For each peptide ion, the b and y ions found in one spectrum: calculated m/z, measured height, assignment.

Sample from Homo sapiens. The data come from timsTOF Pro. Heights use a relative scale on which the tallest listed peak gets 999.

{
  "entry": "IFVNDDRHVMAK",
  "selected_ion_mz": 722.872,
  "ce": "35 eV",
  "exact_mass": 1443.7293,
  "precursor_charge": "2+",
  "Mz": [261.160, 349.190, 589.298, 856.446, 971.473, 997.485, 1085.516, 1096.553, 1184.584, 1227.594, 1298.631, 1331.652],
  "int": [637, 999, 287, 587, 287, 175, 237, 500, 287, 362, 562, 475],
  "ann": ["b2", "y3", "b5", "y7", "y8", "b8", "y9", "b9", "y10", "b10", "b11", "y11"]
}

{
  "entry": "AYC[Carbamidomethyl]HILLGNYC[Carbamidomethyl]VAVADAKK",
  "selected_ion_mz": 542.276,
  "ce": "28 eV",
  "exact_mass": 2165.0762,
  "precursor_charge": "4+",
  "Mz": [275.208, 346.245, 395.138, 461.272, 532.197, 532.309, 603.292, 619.814, 631.377, 645.281, 648.324, 702.414, 758.365, 801.483, 871.449, 928.471, 1042.514, 1205.577],
  "int": [404, 247, 123, 438, 146, 561, 225, 303, 561, 662, 247, 999, 674, 539, 270, 539, 213, 135],
  "ann": ["y2", "y3", "b3", "y4", "b4", "y5", "b10++", "y11++", "y6", "b5", "y12++", "y7", "b6", "y8", "b7", "b8", "b9", "b10"]
}

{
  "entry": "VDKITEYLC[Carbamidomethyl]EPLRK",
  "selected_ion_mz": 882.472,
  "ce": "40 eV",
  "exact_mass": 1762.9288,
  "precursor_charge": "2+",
  "Mz": [456.282, 513.351, 686.372, 915.508, 962.519, 1078.571, 1207.614, 1308.662],
  "int": [701, 999, 850, 425, 574, 510, 680, 255],
  "ann": ["b4", "y4", "b6", "y7", "b8", "y8", "y9", "y10"]
}

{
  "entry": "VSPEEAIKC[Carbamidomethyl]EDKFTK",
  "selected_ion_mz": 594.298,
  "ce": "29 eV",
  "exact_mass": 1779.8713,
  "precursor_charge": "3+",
  "Mz": [319.679, 395.229, 413.203, 523.324, 542.246, 572.271, 584.805, 620.324, 638.351, 684.845, 726.367, 749.366, 767.393, 797.893, 841.409, 927.424, 1055.519, 1168.603, 1239.640, 1368.683],
  "int": [435, 729, 540, 505, 118, 353, 776, 329, 611, 494, 588, 705, 494, 999, 564, 118, 517, 353, 564, 611],
  "ann": ["y5++", "y3", "b4", "y4", "b5", "b10++", "y9++", "y10++", "y5", "y11++", "b7", "y12++", "y6", "y13++", "y14++", "y7", "y8", "y9", "y10", "y11"]
}